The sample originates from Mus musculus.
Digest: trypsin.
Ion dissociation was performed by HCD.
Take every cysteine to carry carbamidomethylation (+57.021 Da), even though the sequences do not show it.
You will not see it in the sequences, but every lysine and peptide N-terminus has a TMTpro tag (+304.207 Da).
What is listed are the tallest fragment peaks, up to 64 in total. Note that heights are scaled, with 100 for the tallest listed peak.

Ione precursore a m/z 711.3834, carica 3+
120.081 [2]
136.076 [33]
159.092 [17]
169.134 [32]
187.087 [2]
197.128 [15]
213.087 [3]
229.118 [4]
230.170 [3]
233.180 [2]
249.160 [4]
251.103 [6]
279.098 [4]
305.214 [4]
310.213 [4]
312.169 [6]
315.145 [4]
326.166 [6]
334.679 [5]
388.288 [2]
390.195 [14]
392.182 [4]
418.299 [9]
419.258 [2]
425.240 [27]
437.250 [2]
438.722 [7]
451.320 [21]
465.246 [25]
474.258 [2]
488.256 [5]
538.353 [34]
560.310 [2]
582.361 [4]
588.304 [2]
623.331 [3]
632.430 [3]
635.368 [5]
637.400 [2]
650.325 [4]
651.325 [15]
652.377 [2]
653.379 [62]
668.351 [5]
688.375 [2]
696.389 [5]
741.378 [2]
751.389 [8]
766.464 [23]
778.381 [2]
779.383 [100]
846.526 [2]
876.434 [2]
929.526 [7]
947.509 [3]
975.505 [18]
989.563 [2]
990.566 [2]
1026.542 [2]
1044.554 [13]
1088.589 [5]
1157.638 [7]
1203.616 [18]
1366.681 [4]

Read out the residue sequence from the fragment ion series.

In neutral form, the 3+ precursor at m/z 711.3834 has a mass of 2131.128 Da.

y fragments, read from the C-terminus, starting with one water and one proton (19.018):
y1 451.320: +432.302 = K(+304.21)
y2 538.353: +87.033 = S
y3 653.379: +115.026 = D
y4 766.464: +113.085 = L/I
y5 929.526: +163.062 = Y
y6 1044.554: +115.028 = D
y7 1157.638: +113.084 = L/I
Interval from the last y ion to the full peptide (MH+): 974.50 = an unresolved gap

b series, N-terminal end first, starting from the mass of a proton (1.007):
b1 465.246: +464.239 = C(+57.02) with the terminal +304.21
b2 651.325: +186.079 = W
b3 779.383: +128.058 = Q
b4 876.434: +97.051 = P
b5 975.505: +99.071 = V
b6 1088.589: +113.084 = L/I
b7 1203.616: +115.027 = D
b8 1366.681: +163.065 = Y

The peptide that matches is CWQPVIDYIDSK, with a calculated mass of 2131.127 Da. Telling L from I takes more than these masses.

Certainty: 99%
Peak annotations: 136.076: immonium Y; 159.092: immonium W; 169.134: int(PV-CO); 197.128: int(PV); 229.118: int(ID); 251.103: int(DY-CO); 279.098: int(DY); 305.214: intact tag; 310.213: int(PVI); 315.145: int(WQ); 392.182: int(IDY); 425.240: int(PVID); 437.250: a1; 451.320: y1; 465.246: b1; 538.353: y2; 588.304: int(PVIDY); 623.331: a2; 635.368: y3-H2O; 651.325: b2; 653.379: y3; 751.389: a3; 766.464: y4; 779.383: b3; 876.434: b4; 929.526: y5; 947.509: a5; 975.505: b5; 1026.542: y6-H2O; 1044.554: y6; 1088.589: b6; 1157.638: y7; 1203.616: b7; 1366.681: b8